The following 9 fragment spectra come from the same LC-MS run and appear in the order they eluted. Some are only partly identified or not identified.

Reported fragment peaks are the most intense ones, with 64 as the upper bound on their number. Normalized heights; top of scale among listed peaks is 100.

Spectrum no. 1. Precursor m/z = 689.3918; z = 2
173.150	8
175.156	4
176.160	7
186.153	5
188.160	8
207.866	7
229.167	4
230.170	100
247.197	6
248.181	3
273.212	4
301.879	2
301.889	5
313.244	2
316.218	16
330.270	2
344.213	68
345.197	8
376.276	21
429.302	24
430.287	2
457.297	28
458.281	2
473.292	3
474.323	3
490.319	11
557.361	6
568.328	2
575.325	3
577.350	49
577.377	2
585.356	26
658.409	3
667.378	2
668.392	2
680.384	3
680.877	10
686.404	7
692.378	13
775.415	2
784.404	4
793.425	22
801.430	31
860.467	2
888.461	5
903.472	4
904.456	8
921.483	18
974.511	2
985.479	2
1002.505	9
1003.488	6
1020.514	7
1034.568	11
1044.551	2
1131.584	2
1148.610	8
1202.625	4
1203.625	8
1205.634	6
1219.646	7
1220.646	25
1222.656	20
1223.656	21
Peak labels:
- 230.17: cleaved tag
- 316.22: a1
- 344.21: b1
- 376.28: y1
- 429.30: a2
- 457.30: b2
- 473.29: y2-NH3
- 490.32: y2
- 557.36: a3
- 568.33: b3-NH3
- 577.35: y3
- 585.36: b3
- 658.41: a4
- 668.39: b4-H2O
- 680.38: parent-H2O++
- 680.88: parent-NH3++
- 686.40: b4
- 692.38: y4
- 775.42: y5-H2O
- 784.40: b5-NH3
- 793.43: y5
- 801.43: b5
- 860.47: a6
- 888.46: b6
- 903.47: y6-H2O
- 904.46: y6-NH3
- 921.48: y6
- 974.51: a7
- 985.48: b7-NH3
- 1002.51: b7
- 1034.57: y7
First choice: (tmt)-NIQTN(deam)SNK(tmt) - 99%
Modified residues: a TMT 6/10/11-plex tag on the N-terminus, deamidation on N5 and a TMT 6/10/11-plex tag on K8

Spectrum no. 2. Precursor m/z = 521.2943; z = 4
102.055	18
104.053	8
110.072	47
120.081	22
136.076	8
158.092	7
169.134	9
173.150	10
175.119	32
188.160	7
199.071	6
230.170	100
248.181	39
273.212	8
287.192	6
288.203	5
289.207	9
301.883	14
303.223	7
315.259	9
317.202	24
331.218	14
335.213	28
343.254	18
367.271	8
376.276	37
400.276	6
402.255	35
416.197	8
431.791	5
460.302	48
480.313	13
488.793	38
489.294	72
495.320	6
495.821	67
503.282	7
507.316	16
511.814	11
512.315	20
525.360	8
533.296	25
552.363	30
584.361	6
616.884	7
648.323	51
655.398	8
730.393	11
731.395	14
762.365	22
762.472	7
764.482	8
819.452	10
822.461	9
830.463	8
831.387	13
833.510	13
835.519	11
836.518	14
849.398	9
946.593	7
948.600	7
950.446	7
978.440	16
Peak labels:
- 102.06: imm(E)
- 104.05: imm(M)
- 230.17: cleaved tag
- 303.22: a1
- 331.22: b1
- 367.27: y2++
- 376.28: y1
- 402.26: b2
- 431.79: y3++
- 460.30: y4++
- 495.82: y5++
- 533.30: b3
- 552.36: y6++
- 616.88: y7++
- 648.32: b4
- 762.37: b5
- 831.39: b6-H2O
- 849.40: b6
- 950.45: a7
- 978.44: b7
First choice: (tmt)-TAMDNSEIAGEK(tmt)K(tmt) selected as M+1 - 99%
Modified residues: a TMT 6/10/11-plex tag on the N-terminus, a TMT 6/10/11-plex tag on K12 and a TMT 6/10/11-plex tag on K13

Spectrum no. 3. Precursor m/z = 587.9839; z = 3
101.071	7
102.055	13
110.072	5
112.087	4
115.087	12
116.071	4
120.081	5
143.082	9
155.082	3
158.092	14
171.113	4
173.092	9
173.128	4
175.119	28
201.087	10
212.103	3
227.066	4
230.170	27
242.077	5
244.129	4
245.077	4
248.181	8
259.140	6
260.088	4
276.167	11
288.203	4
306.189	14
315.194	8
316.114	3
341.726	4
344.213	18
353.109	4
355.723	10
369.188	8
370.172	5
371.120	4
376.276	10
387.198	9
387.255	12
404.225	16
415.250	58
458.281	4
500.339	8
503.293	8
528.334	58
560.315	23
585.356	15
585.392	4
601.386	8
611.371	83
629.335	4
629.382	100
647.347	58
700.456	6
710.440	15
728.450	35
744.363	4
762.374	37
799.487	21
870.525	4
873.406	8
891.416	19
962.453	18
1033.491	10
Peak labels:
- 101.07: imm(Q)
- 102.06: imm(E)
- 112.09: imm(R-NH3)
- 115.09: internal-AA-CO
- 143.08: internal-AA
- 158.09: y1-NH3
- 171.11: internal-VA
- 173.09: internal-AE-CO
- 175.12: y1
- 201.09: internal-AE
- 227.07: internal-ED-H2O
- 230.17: cleaved tag
- 242.08: internal-DSG-H2O
- 244.13: internal-SGV
- 245.08: internal-ED
- 259.14: y2-NH3
- 260.09: internal-DSG
- 276.17: y2
- 316.11: internal-AED
- 344.21: b1
- 387.20: y3-NH3
- 387.26: a2
- 404.23: y3
- 415.25: b2
- 500.34: a3
- 503.29: y4
- 528.33: b3
- 560.32: y5
- 601.39: a4
- 611.37: b4-H2O
- 629.34: y6-H2O
- 629.38: b4
- 647.35: y6
- 700.46: a5
- 710.44: b5-H2O
- 728.45: b5
- 744.36: y7-H2O
- 762.37: y7
- 799.49: b6
- 870.53: b7
- 873.41: y8-H2O
- 891.42: y8
- 962.45: y9
- 1033.49: y10
First choice: (tmt)-NALTVAAEDSGVQTR selected as M+1 - 99%
Modified residues: a TMT 6/10/11-plex tag on the N-terminus

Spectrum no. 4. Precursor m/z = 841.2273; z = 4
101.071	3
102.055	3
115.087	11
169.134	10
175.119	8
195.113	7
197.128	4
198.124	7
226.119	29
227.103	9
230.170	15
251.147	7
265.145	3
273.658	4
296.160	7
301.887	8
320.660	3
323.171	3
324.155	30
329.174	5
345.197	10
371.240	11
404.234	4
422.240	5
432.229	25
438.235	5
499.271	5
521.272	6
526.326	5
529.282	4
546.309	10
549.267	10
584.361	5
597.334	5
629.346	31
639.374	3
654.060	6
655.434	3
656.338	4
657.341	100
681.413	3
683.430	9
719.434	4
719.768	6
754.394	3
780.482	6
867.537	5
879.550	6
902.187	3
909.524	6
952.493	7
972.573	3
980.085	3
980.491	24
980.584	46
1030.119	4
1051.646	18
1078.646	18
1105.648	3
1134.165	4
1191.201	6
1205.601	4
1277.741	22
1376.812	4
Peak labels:
- 101.07: imm(Q)
- 102.06: imm(E)
- 169.13: internal-PV-CO
- 175.12: y1
- 195.11: internal-PP
- 197.13: internal-PV
- 198.12: internal-PQ-CO
- 226.12: internal-PQ
- 227.10: internal-PE
- 230.17: cleaved tag
- 323.17: internal-PQP
- 324.16: internal-PPE
- 345.20: b1
- 371.24: y3
- 404.23: a2
- 422.24: internal-PQPV
- 432.23: b2
- 526.33: y7++
- 529.28: b3
- 549.27: internal-PQPPE
- 584.36: internal-PEK(tmt)
- 597.33: y5
- 629.35: a4
- 639.37: y9++
- 654.06: y13+++
- 657.34: b4
- 681.41: internal-PEPK(tmt)
- 683.43: internal-VPEK(tmt)
- 719.43: y15+++
- 719.77: y15+++ M+1
- 754.39: b5
- 780.48: internal-PVPEK(tmt)
- 867.54: y11++
- 879.55: internal-PVPEK(tmt)V
- 902.19: y20+++
- 909.52: internal-PEK(tmt)VPE
- 952.49: a7
- 980.49: b7
- 980.58: y13++
- 1030.12: y14++
- 1051.65: y7
- 1078.65: y15++
- 1134.17: y16-NH3++
- 1191.20: y17++
- 1205.60: b9
- 1277.74: y9
- 1376.81: y10
First choice: (tmt)-DSPQPPEPQPVPEK(tmt)VPEPK(tmt)PEPVR selected as M+1 - 99%
Modified residues: a TMT 6/10/11-plex tag on the N-terminus, a TMT 6/10/11-plex tag on K14 and a TMT 6/10/11-plex tag on K19

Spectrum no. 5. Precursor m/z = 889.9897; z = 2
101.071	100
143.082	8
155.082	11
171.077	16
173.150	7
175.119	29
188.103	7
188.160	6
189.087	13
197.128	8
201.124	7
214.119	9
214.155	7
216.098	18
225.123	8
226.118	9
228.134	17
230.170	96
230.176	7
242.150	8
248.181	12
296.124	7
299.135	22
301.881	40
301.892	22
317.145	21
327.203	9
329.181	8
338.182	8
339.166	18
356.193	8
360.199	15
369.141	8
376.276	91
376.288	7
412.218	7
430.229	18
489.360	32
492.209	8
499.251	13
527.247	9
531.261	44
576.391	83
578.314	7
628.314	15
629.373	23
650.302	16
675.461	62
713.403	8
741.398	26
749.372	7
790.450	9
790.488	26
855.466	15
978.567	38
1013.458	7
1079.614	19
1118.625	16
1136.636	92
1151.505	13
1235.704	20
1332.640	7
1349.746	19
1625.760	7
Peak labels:
- 101.07: imm(Q)
- 171.08: b2-H2O
- 188.10: internal-SQ-CO
- 189.09: b2
- 201.12: internal-SL
- 214.12: internal-NV
- 214.16: internal-QL-CO
- 216.10: internal-SQ
- 228.13: internal-LN
- 230.17: cleaved tag
- 242.15: internal-QL
- 299.14: b3-H2O
- 317.15: b3
- 327.20: internal-LNV
- 329.18: internal-SQL
- 356.19: internal-QLN
- 376.28: y1
- 412.22: b4-H2O
- 430.23: b4
- 489.36: y2
- 527.25: b5-NH3
- 576.39: y3
- 675.46: y4
- 790.49: y5
- 978.57: y7
- 1079.61: y8
- 1118.63: y9-H2O
- 1136.64: y9
- 1235.70: y10
- 1349.75: y11
First choice: TSQLNVGTSTDVSLK(tmt) - 99%
Modified residues: a TMT 6/10/11-plex tag on K15

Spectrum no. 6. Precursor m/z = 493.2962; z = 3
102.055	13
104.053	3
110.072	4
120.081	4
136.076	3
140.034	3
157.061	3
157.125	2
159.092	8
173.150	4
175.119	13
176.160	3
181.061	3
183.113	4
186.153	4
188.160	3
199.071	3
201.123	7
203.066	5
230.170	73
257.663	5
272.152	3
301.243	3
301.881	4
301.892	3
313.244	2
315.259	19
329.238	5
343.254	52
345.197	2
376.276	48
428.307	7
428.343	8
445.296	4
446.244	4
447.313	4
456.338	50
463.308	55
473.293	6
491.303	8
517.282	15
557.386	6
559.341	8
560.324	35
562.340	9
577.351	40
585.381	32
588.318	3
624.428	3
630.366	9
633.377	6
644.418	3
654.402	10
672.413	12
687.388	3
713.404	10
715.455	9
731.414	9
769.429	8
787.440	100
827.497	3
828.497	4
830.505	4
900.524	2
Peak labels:
- 102.06: imm(E)
- 203.07: internal-SD
- 230.17: cleaved tag
- 315.26: a1
- 343.25: b1
- 376.28: y1
- 428.34: a2
- 445.30: y2-H2O
- 456.34: b2
- 463.31: y2
- 557.39: a3
- 559.34: y3-H2O
- 560.32: y3-NH3
- 577.35: y3
- 585.38: b3
- 644.42: a4
- 654.40: b4-H2O
- 672.41: b4
- 769.43: b5-H2O
- 787.44: b5
- 900.52: b6
First choice: (tmt)-LIESDLNSK(tmt) selected as M+1 - 99%
Modified residues: a TMT 6/10/11-plex tag on the N-terminus and a TMT 6/10/11-plex tag on K9

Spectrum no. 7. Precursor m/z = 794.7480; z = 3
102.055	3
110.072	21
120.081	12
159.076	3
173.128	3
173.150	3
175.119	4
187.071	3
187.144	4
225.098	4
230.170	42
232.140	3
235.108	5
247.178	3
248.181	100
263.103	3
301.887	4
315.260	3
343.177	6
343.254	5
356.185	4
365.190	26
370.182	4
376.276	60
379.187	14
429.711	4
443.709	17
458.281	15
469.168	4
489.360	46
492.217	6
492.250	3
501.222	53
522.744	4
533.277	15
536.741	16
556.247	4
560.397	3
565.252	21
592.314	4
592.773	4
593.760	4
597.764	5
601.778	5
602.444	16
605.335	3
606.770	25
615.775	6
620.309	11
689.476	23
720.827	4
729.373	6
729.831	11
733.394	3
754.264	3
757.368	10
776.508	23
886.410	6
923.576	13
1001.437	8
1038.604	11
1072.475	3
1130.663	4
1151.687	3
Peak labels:
- 102.06: imm(E)
- 110.07: imm(H)
- 120.08: imm(F)
- 159.08: internal-GT
- 187.07: internal-DA
- 225.10: internal-SH
- 230.17: cleaved tag
- 235.11: internal-FS
- 263.10: internal-DF
- 370.18: b5-H2O++
- 376.28: y1
- 379.19: b5++
- 443.71: b6++
- 469.17: internal-DSHE
- 489.36: y2
- 492.22: b7-H2O++
- 501.22: b7++
- 533.28: b3
- 536.74: b8++
- 556.25: b9-H2O++
- 565.25: b9++
- 592.31: a4
- 602.44: y3
- 606.77: b10-H2O++
- 615.78: b10++
- 620.31: b4
- 689.48: y4
- 720.83: b12-H2O++
- 729.37: a5
- 729.83: b12++
- 757.37: b5
- 776.51: y5
- 886.41: b6
- 923.58: y6
- 1001.44: b7
- 1038.60: y7
- 1072.48: b8
- 1151.69: y8
First choice: (tmt)-TSDSHEDAGTLDFSSLLK(tmt) selected as M+1 - 99%
Modified residues: a TMT 6/10/11-plex tag on the N-terminus and a TMT 6/10/11-plex tag on K18

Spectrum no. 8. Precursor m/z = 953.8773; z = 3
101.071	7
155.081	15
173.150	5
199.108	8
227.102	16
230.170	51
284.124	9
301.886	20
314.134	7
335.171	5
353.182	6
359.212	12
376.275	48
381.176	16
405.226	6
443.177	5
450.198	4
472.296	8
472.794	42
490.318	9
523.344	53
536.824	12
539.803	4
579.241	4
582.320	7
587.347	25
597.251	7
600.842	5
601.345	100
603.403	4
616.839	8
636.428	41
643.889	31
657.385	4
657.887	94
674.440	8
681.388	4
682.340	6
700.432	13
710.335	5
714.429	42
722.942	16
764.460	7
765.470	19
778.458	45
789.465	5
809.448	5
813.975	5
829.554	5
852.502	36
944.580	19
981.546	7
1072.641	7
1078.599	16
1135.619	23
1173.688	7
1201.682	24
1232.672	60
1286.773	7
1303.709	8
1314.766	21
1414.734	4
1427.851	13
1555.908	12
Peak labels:
- 101.07: imm(Q)
- 155.08: internal-PG
- 199.11: internal-PE-CO
- 227.10: internal-PE
- 230.17: cleaved tag
- 284.12: internal-GPE
- 314.13: internal-PES
- 359.21: b1
- 376.28: y1
- 381.18: internal-PGPE
- 443.18: internal-PESE
- 472.30: b2
- 472.79: b4++
- 523.34: y2
- 536.82: b5++
- 539.80: y7++
- 597.25: internal-PGPESE
- 601.35: b6++
- 616.84: y9++
- 636.43: y3
- 657.89: b7++
- 714.43: b8++
- 765.47: y4
- 778.46: b9++
- 813.98: b10++
- 829.55: b3
- 852.50: y5
- 944.58: b4
- 981.55: y6
- 1072.64: b5
- 1078.60: y7
- 1135.62: y8
- 1173.69: a6
- 1201.68: b6
- 1232.67: y9
- 1286.77: a7
- 1303.71: y10
- 1314.77: b7
- 1414.73: y11-NH3
- 1427.85: b8
- 1555.91: b9
First choice: (tmt)-ELK(tmt)DQELIQAPGPESELFK(tmt) selected as M+1 - 99%
Modified residues: a TMT 6/10/11-plex tag on the N-terminus, a TMT 6/10/11-plex tag on K3 and a TMT 6/10/11-plex tag on K19

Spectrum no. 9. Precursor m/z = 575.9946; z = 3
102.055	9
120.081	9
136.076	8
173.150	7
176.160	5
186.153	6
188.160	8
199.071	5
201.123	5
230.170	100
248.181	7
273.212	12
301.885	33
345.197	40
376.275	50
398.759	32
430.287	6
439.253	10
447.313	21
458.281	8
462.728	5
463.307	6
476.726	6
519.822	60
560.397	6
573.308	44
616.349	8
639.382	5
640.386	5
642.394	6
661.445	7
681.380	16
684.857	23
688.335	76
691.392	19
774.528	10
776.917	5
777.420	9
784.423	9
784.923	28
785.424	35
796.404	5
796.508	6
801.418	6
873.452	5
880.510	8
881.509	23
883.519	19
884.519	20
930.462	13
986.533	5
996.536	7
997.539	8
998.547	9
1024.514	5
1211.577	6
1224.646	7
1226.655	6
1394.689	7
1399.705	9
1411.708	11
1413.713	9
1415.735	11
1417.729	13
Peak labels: none
First choice: unassigned

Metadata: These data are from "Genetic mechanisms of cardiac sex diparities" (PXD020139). Species of origin: Mus musculus. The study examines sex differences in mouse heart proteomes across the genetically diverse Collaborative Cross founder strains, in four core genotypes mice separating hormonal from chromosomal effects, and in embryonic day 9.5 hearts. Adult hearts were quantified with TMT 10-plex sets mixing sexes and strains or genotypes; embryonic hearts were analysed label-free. Experimental condition: material: heart; mixed conditions: sexes and strains or genotypes in one TMT set; fraction: 3. Cleavage enzyme: trypsin. How were the spectra acquired? On Q Exactive HF, using HCD.